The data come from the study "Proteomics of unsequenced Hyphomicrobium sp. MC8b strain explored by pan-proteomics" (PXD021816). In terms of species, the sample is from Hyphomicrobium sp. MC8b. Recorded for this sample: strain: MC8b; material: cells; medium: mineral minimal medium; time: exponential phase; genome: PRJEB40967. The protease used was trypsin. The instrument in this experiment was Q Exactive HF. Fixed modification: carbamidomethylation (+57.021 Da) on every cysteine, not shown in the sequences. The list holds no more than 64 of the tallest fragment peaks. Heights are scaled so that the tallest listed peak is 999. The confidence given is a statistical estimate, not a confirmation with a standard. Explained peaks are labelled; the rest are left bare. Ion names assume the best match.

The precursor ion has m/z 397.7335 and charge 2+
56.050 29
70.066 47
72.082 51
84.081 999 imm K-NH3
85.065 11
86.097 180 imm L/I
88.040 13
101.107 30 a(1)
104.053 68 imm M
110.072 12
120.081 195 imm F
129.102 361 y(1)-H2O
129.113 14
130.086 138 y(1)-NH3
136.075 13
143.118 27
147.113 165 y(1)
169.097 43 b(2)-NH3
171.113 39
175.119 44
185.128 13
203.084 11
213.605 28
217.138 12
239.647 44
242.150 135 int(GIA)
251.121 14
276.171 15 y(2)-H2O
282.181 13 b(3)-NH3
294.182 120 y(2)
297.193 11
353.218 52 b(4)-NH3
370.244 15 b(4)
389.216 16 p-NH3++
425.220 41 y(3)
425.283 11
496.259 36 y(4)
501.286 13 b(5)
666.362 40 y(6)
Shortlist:
#1 KGIAMFK, confident, 99%
Modifications: none
Formula: C37H63N9O8S
Theoretical neutral mass: 793.4520 Da
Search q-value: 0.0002
Measured neutral mass: 793.452 Da